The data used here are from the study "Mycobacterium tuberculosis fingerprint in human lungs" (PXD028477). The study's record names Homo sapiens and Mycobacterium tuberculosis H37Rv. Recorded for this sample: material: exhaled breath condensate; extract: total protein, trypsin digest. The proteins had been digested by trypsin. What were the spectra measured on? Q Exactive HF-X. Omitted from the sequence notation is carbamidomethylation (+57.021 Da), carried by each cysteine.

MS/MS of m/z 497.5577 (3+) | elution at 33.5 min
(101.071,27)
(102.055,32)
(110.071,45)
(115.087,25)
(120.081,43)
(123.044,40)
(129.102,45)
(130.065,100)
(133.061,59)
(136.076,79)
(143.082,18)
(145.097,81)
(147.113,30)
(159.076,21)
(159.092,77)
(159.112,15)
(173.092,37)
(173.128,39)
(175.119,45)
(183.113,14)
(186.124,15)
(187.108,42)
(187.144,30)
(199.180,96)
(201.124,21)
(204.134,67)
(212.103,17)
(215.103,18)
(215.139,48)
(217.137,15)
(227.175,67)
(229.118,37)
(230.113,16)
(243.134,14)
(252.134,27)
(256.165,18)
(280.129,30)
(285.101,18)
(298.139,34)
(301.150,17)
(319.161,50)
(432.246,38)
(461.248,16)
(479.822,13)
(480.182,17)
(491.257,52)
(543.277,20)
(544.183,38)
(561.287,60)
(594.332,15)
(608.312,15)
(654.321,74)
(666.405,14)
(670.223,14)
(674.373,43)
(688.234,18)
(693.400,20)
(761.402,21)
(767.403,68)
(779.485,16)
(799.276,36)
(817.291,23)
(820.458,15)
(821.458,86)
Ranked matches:
1. HM[Oxidation]GSDWSIEIDGK (near certain, 99%)
Mods: oxidation on M2
Molecular formula: C63H95N17O23S
Calculated mass: 1489.6507 Da
Precursor mass error: +0.4 ppm
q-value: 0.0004
Observed mass: 1489.651 Da
Identified fragments: 102.055 imm E, 110.071 imm H, 129.102 y1-H2O, 147.113 y1, 159.092 imm W, 186.124 y2-H2O, 187.108 y2-NH3, 204.134 y2, 285.101 b2, 301.150 y3-H2O, 319.161 y3, 432.246 y4, 480.182 b5-CH4SO, 543.277 y5-H2O, 544.183 b5, 561.287 y5, 674.373 y6, 761.402 y7, 799.276 b7-H2O, 817.291 b7